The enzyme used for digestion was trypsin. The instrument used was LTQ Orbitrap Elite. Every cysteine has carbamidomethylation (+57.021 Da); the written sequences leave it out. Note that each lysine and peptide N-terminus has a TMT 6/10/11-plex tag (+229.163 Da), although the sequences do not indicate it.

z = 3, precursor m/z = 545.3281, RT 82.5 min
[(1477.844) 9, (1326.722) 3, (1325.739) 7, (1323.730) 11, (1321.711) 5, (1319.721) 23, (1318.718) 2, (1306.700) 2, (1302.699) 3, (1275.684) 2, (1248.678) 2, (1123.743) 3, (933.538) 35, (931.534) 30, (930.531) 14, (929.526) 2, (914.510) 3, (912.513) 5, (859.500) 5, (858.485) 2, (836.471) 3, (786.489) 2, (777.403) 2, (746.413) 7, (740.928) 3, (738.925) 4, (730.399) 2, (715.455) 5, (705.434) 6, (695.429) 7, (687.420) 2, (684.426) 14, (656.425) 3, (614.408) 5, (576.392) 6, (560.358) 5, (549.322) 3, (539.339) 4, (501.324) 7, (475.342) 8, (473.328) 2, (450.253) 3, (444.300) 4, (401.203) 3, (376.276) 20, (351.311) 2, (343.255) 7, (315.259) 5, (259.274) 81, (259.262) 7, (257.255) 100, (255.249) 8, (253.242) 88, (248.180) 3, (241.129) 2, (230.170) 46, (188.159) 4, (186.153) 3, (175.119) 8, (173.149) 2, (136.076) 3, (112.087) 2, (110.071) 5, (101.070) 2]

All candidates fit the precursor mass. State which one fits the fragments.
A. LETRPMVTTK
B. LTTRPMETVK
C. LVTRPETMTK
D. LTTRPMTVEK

Answer: B (LTTRPMETVK). Ion matches (b and y): 2 for A, 9 for B, 2 for C and 7 for D.

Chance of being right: 99%
Fragment ions:
y1+ 376.276
y2+ 475.342
y3+ 576.392
y4+ 705.434
y5+ 836.471
y6+ 933.538
b1+ 343.255
b2+ 444.300
b6+ 929.526
y4-H2O+ 687.420
b4-NH3+ 684.426
b6-NH3+ 912.513
a1+ 315.259
imm R-NH3 112.087
cleaved tag 230.170